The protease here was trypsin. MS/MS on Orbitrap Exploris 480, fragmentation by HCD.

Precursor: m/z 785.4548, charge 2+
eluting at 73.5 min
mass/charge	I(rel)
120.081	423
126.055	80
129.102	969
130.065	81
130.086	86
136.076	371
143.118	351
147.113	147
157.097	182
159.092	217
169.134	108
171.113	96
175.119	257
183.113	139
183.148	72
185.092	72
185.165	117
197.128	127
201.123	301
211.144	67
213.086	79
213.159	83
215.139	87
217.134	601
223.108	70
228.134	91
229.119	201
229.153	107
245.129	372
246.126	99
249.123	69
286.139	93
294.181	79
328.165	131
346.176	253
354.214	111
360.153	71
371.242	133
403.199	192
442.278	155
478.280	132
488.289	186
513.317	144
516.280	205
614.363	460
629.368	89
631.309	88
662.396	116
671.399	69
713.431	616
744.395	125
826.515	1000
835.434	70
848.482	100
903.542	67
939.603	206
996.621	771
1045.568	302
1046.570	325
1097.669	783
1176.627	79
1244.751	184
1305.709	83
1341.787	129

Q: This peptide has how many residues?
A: It has 15 residues.

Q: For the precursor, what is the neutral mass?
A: Subtract 1.00728 from the m/z and multiply the result by 2: 1568.895 Da.

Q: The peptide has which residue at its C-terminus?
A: Arginine, i.e. R.

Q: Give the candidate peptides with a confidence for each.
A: LDPFTGIIVTAAPVR (99%)

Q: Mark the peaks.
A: 175.119 -> y1, 371.242 -> y3, 442.278 -> y4, 513.317 -> y5, 614.363 -> y6, 713.431 -> y7, 826.515 -> y8, 939.603 -> y9, 996.621 -> y10, 1097.669 -> y11, 1341.787 -> y13, 671.399 -> y13(2+), 229.119 -> b2, 631.309 -> b6, 744.395 -> b7, 354.214 -> y3-17, 662.396 -> y13-18(2+), 201.123 -> a2, 143.118 -> internal GI-28, 169.134 -> internal PV-28, 171.113 -> internal GI, 185.092 -> internal DP-28, 185.165 -> internal IV-28, 197.128 -> internal PV, 213.086 -> internal DP, 213.159 -> internal IV, 217.134 -> internal PF-28, 245.129 -> internal PF, 249.123 -> internal FT, 328.165 -> internal PFT-18, 346.176 -> internal PFT, 360.153 -> internal DPF, 403.199 -> internal PFTG, 516.280 -> internal PFTGI, 629.368 -> internal PFTGII, 120.081 -> immonium F

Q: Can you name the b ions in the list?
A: b2, b6 and b7.

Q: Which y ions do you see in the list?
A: y1, y3, y4, y5, y6, y7, y8, y9, y10, y11 and y13.